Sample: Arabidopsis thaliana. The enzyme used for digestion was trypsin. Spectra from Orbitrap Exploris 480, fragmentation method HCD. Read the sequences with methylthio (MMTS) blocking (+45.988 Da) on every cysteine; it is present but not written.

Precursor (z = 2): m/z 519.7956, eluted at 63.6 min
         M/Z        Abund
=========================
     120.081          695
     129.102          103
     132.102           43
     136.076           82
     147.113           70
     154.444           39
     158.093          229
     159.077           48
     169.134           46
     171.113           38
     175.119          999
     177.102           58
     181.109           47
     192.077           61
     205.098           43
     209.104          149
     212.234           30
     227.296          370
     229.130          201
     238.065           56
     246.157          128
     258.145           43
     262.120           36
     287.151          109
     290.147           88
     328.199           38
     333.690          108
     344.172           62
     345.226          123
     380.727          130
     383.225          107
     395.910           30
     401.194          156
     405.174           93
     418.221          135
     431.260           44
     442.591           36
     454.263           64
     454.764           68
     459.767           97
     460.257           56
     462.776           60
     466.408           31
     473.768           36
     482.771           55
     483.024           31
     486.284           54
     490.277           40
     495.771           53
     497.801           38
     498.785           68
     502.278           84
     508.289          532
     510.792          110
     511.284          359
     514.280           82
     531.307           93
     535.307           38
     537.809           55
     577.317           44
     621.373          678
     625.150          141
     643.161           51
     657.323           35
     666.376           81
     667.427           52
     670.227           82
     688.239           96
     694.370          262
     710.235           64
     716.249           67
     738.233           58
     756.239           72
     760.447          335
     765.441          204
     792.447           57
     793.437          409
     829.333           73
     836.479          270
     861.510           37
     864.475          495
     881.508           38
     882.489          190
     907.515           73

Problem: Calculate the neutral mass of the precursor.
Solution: Neutral mass = 2 × (m/z − 1.00728) = 1037.577 Da.

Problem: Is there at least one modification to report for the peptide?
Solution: Modifications to report: none.

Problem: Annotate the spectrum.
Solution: 175.119 -> y(1)+ +R; 246.157 -> y(2)+ +A; 345.226 -> y(3)+ +V; 508.289 -> y(4)+ +Y; 621.373 -> y(5)+ +L; 462.776 -> y(7)++ +FR; 262.120 -> b(3)+ +GGF; 418.221 -> b(4)+ +R; 531.307 -> b(5)+ +L; 694.370 -> b(6)+ +Y; 793.437 -> b(7)+ +V; 864.475 -> b(8)+ +A; 158.093 -> y(1)-NH3+; 229.130 -> y(2)-NH3+; 328.199 -> y(3)-NH3+; 490.277 -> y(4)-H2O+; 760.447 -> y(6)-NH3+; 380.727 -> y(6)-NH3++; 907.515 -> y(7)-NH3+; 454.263 -> y(7)-NH3++; 482.771 -> y(8)-NH3++; 401.194 -> b(4)-NH3+; 514.280 -> b(5)-NH3+; 666.376 -> a(6)+; 765.441 -> a(7)+; 836.479 -> a(8)+; 510.792 -> p-H2O++; 511.284 -> p-NH3++; 171.113 -> int. VA; 177.102 -> int. GF-CO; 205.098 -> int. GF; 120.081 -> imm(F); 136.076 -> imm(Y); 454.764 -> y(7)-NH3++ isotope

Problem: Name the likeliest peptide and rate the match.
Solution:
1. GGFRLYVAR | 0.99

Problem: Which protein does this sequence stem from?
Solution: Lipoyl-binding domain-containing protein (Q9LW10), residues 115 to 123 (not unique: other genes encoding it, 5).